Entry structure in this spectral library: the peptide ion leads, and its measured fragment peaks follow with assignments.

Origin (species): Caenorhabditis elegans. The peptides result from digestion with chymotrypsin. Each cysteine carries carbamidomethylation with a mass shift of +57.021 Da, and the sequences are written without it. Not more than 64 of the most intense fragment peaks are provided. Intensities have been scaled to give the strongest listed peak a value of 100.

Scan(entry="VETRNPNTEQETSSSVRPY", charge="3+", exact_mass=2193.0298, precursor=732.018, mz_array=[201.12, 203.10, 213.09, 226.12, 229.12, 231.12, 239.15, 240.10, 240.13, 258.11, 258.14, 263.11, 279.13, 303.15, 372.23, 386.21, 435.24, 447.72, 453.21, 486.27, 534.30, 566.26, 583.29, 595.35, 600.31, 613.36, 618.33, 621.34, 631.32, 661.34, 663.28, 666.34, 705.35, 708.37, 714.39, 723.37, 725.38, 757.39, 795.40, 811.41, 852.43, 875.43, 894.45, 896.45, 912.45, 983.47, 1007.48, 1013.50, 1025.49, 1041.50, 1044.58, 1047.99, 1070.49, 1135.54, 1153.55, 1169.57, 1245.68, 1461.82, 1514.78, 1678.85, 1806.94, 1917.97, 1935.98, 2175.13], intensity_array=[20, 8, 12, 8, 19, 8, 21, 19, 45, 14, 10, 12, 24, 22, 12, 11, 10, 8, 8, 16, 10, 9, 12, 14, 26, 15, 10, 27, 13, 8, 8, 11, 12, 41, 19, 8, 10, 16, 79, 34, 9, 9, 10, 82, 24, 16, 15, 12, 38, 47, 9, 10, 9, 11, 31, 9, 31, 100, 68, 30, 16, 8, 29, 33], ion=["a2", "", "", "", "b2", "", "", "internal-EQ-H2O", "", "internal-EQ", "", "", "y2", "", "", "", "y3", "b8-H2O 2+", "", "b4", "y4", "", "", "", "b5", "", "", "y5", "", "", "", "", "", "y6", "", "", "", "", "y7", "b7", "", "", "b8-H2O", "y8", "b8", "y17 2+", "y9-H2O", "a9", "y9", "b9", "", "y18 2+", "", "y10-H2O", "y10", "b10", "", "", "", "", "", "", "", ""])
Confidence in the match: 99%

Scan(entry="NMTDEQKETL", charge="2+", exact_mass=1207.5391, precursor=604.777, mz_array=[125.07, 129.10, 132.10, 153.07, 159.06, 159.09, 170.09, 173.07, 187.14, 201.07, 215.14, 217.08, 218.10, 229.06, 233.10, 233.15, 239.15, 240.10, 240.13, 245.08, 246.09, 257.16, 258.11, 288.10, 313.09, 328.12, 330.11, 341.18, 346.13, 351.17, 359.19, 363.15, 368.19, 373.14, 386.20, 406.21, 456.17, 472.28, 474.18, 490.29, 497.24, 515.25, 598.29, 600.34, 602.28, 612.26, 616.29, 618.35, 630.27, 695.30, 703.33, 713.31, 729.38, 731.32, 747.39, 814.36, 832.37, 844.41, 862.42, 945.45, 958.39, 963.46, 976.41, 1104.49], intensity_array=[4, 23, 14, 17, 4, 6, 100, 4, 4, 9, 4, 12, 67, 15, 4, 20, 12, 6, 25, 7, 35, 8, 10, 4, 6, 4, 8, 4, 13, 6, 4, 8, 5, 9, 8, 4, 6, 5, 17, 25, 8, 7, 4, 7, 9, 6, 4, 7, 13, 4, 4, 16, 6, 38, 6, 6, 13, 4, 11, 6, 3, 17, 6, 4], ion=["", "", "y1", "", "", "", "", "", "", "", "y2-H2O", "", "a2", "b2-NH3", "", "y2", "", "", "", "", "b2", "", "", "", "", "internal-TDE-H2O", "b3-NH3", "internal-KET-H2O", "internal-TDE", "", "internal-KET", "", "internal-EQK-H2O", "internal-DEQ", "internal-EQK", "", "", "y4-H2O", "internal-TDEQ", "y4", "", "internal-EQKE", "", "y5-H2O", "", "", "", "y5", "", "", "", "", "y6-H2O", "", "y6", "", "", "y7-H2O", "y7", "y8-H2O", "b8-H2O", "y8", "b8", ""])
Confidence in the match: 99%

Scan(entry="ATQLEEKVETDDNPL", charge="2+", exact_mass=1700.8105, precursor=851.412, mz_array=[155.08, 157.10, 169.10, 171.11, 185.16, 186.09, 201.12, 214.16, 215.10, 225.16, 226.12, 227.07, 229.15, 230.08, 230.11, 240.13, 244.73, 270.18, 283.14, 296.20, 301.11, 301.15, 309.15, 325.23, 326.17, 329.15, 339.86, 341.26, 345.14, 355.16, 369.14, 371.19, 385.21, 386.17, 400.18, 414.24, 420.16, 439.27, 440.18, 454.23, 467.27, 468.25, 482.23, 484.28, 487.25, 543.28, 553.26, 554.30, 565.23, 571.29, 581.29, 583.55, 625.34, 653.33, 654.31, 670.36, 672.32, 802.35, 881.47, 899.49, 1028.52, 1399.20, 1445.14, 1473.66], intensity_array=[9, 7, 9, 7, 6, 7, 5, 5, 5, 9, 8, 4, 100, 22, 5, 8, 4, 53, 9, 6, 20, 19, 11, 6, 5, 10, 5, 10, 4, 5, 6, 9, 11, 8, 9, 7, 5, 5, 9, 5, 5, 8, 11, 9, 6, 12, 9, 10, 5, 9, 8, 4, 6, 10, 7, 14, 10, 5, 7, 14, 8, 5, 5, 13], ion=["b2-H2O", "", "", "", "", "", "", "", "", "", "", "", "y2", "", "", "", "", "", "b3-H2O", "", "", "b3", "", "", "y3-NH3", "", "", "", "", "", "", "internal-QLE", "", "", "", "b4", "", "", "", "", "", "", "", "", "", "b5", "", "", "", "", "", "", "", "", "b6-H2O", "", "b6", "", "b8-H2O", "b8", "b9", "", "", "b13"])
Confidence in the match: 99%